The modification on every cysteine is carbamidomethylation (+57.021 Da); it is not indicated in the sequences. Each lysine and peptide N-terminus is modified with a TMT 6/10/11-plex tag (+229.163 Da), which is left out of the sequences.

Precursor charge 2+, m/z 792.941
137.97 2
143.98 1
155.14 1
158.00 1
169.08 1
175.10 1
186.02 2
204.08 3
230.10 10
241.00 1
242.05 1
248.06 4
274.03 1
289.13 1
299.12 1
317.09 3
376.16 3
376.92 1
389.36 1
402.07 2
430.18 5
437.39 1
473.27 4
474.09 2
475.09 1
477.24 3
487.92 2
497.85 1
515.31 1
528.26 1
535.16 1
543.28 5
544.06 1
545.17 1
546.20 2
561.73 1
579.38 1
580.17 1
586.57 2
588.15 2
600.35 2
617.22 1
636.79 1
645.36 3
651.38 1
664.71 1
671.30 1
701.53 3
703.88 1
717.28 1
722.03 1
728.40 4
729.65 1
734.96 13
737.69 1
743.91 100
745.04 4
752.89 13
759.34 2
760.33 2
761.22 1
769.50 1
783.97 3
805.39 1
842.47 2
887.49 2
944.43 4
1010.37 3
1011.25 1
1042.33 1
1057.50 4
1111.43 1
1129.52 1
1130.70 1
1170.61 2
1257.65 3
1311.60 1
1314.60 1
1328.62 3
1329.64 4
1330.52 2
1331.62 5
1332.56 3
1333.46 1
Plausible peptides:
1. SLLGQNVS(ph)TK - 95%
2. SLLGQNVST(ph)K - 5%
The fragments leave the site open.
PTMs: phosphorylation on S8
Explained intensity: 50%
Backbone bonds with an ion: 6 of 9
From protein: Trafficking protein particle complex subunit 9 (TRAPPC9, Q96Q05)
Neutral mass: 1583.867 Da
Residues whose order the peaks leave open: G4-Q5, N6-S8
Peak annotations under the best match:
mz,ion
317.09,b1
376.16,y1
430.18,b2
477.24,y2
543.28,b3
645.36,y4-H3PO4
728.40,b5
743.91,p-H3PO4(2+)
759.34,y5-H3PO4
783.97,p-H2O(2+)
887.49,y6-H3PO4
944.43,y7-H3PO4
1010.37,b8-H3PO4
1011.25,b8-H3PO4 M+1
1057.50,y8-H3PO4
1170.61,y9-H3PO4

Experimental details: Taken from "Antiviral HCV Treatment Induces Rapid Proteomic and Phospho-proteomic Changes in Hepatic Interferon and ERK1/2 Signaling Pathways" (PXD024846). This sample is of Homo sapiens origin. The sample: material: liver biopsy; clinical group: chronic hepatitis C virus infection; treatment: before and after direct-acting antiviral therapy mixed in TMT plex. Which instrument? Orbitrap Fusion. Fragment m/z values are accurate only to about 0.5.